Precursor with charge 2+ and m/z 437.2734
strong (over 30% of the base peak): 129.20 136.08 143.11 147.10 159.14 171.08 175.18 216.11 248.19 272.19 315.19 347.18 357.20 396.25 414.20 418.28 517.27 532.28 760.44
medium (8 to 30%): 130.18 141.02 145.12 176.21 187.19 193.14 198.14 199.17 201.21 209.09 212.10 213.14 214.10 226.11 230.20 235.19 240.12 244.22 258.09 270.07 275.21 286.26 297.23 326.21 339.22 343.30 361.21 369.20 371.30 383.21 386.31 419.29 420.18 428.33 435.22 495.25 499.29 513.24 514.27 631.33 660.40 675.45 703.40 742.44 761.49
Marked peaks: 147.10 y1+ +K, 248.19 y2+ +T, 347.18 y3+ +V, 418.28 y4+ +A, 517.27 y5+ +V, 703.40 y7+ +SV, 760.44 y8+ +G, 171.08 b2+ +LG, 258.09 b3+ +S, 357.20 b4+ +V, 742.44 y8-H2O+, 240.12 b3-H2O+, 339.22 b4-H2O+, 143.11 a2+, 230.20 a3+ or y2-H2O+, 499.29 y5-H2O+ or a6+, 428.33 p-H2O++, 419.29 y4+ iso1, 761.49 y8+ iso1
Suggested sequence: LGSVVAVTK, 0.99
Modifications: none | Molecular formula: C39H72N10O12 | Calculated mass: 872.5331 Da | Mass error: -1.0 ppm | Intensity explained: 39% | Cleavages seen: 8 of 8 | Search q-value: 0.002 | Protein match: Exosome complex component 10 (EXOSC10, Q01780) | Location: 40-48 | Species: Homo sapiens | Cleavage: one end was not made by the enzyme | Residues the ladder does not order: none

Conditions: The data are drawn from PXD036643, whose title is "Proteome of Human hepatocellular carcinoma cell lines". Sample species: Homo sapiens. Proteomic profiling of nine commonly used hepatocellular carcinoma cell lines, with each cell line's digest fractionated by high-pH reversed-phase chromatography into six fractions and analysed by data-dependent LC-MS/MS. The aim is a proteome overview of the cell lines and a spectral library for DIA quantification. The runs here are the six fractions of one replicate of the HCCLM3 cell line. The proteins had been digested by trypsin. Fragment spectra were generated by HCD and measured on Q Exactive HF. MS2 resolution: low (0.5 m/z tolerance).